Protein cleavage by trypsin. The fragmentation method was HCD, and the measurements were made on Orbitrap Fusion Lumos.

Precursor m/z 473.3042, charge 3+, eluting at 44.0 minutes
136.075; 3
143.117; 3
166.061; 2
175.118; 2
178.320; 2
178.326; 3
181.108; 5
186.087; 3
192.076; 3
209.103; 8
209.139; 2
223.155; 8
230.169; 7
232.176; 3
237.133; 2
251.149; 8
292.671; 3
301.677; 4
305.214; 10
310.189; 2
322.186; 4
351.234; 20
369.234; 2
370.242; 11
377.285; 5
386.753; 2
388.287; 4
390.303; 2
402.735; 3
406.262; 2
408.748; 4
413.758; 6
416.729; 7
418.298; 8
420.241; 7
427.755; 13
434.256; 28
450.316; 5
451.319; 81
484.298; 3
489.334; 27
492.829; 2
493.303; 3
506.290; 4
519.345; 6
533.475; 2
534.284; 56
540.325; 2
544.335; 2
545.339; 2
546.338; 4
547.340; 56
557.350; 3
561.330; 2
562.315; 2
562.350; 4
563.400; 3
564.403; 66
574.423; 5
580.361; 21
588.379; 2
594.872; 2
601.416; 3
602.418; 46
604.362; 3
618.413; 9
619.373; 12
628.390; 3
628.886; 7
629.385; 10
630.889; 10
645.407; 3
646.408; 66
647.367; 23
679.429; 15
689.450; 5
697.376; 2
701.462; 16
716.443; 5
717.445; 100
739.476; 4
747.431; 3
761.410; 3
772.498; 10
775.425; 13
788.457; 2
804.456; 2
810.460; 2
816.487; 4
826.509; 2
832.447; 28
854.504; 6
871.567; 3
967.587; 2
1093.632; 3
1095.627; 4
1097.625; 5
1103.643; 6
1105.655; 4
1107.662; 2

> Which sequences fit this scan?
[+304.2071]-ELVAHLK[+304.2071], probability 0.99

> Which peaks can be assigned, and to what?
181.108 -> internal-AH-28, 209.103 -> internal-AH, 223.155 -> internal-HL-28, 251.149 -> internal-HL, 305.214 -> intact tag, 322.186 -> internal-AHL, 351.234 -> y3^2+, 386.753 -> y4^2+, 406.262 -> a1, 427.755 -> b5^2+, 434.256 -> b1, 451.319 -> y1, 484.298 -> b6^2+, 492.829 -> y6^2+, 519.345 -> a2, 547.340 -> b2, 564.403 -> y2, 618.413 -> a3, 646.408 -> b3, 689.450 -> a4, 701.462 -> y3, 717.445 -> b4, 772.498 -> y4, 826.509 -> a5, 854.504 -> b5, 871.567 -> y5, 967.587 -> b6

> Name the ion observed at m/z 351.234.
m/z: 351.234 | Ion: y3^2+ | Description: the last 3 residues (HLK), charge 2+